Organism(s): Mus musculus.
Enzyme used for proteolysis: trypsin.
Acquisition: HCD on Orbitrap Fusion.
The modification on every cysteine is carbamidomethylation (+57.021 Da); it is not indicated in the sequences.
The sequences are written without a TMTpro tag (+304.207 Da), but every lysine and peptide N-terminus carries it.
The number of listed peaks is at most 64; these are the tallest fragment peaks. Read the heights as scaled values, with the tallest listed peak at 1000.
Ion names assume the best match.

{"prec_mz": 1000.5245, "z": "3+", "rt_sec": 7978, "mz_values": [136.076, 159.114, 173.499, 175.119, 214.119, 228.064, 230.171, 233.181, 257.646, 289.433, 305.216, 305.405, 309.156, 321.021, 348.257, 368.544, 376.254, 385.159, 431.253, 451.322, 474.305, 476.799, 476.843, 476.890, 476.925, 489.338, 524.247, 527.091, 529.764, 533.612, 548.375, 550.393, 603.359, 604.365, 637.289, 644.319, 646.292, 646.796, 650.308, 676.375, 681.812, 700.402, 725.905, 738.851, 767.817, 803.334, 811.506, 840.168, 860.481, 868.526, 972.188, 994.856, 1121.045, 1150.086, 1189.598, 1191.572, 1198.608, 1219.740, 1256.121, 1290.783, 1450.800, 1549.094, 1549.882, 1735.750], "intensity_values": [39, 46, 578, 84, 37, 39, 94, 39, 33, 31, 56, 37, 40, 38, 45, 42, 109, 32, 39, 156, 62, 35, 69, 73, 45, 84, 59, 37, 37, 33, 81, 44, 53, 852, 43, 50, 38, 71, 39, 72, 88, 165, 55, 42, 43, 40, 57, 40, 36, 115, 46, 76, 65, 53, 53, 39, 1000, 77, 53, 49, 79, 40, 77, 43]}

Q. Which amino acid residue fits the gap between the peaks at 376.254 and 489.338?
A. The gap comes to 113.084. The residue that fits is leucine or isoleucine (L/I), residue mass 113.084.

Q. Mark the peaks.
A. 136.08 is immonium Y | 175.12 is y1 | 305.22 is intact tag | 309.16 is internal PPN | 348.26 is a1 | 376.25 is b1 | 474.31 is y4 | 489.34 is b2 | 524.25 is internal PPNTN | 604.37 is b3 | 700.40 is y6 | 725.91 is y10(2+) | 994.86 is p-NH3(3+) | 1150.09 is y17(2+) | 1189.60 is y18-H2O(2+) | 1198.61 is y18(2+) | 1219.74 is y8 | 1256.12 is y19(2+) | 1290.78 is y9 | 1450.80 is y10 | 1549.88 is y11

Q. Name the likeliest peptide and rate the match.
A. ALDPPNTNCYVCASKPEVTVR - 0.99

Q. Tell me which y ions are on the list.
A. y1, y4, y6, y8, y9, y10, y11, y17, y18 and y19.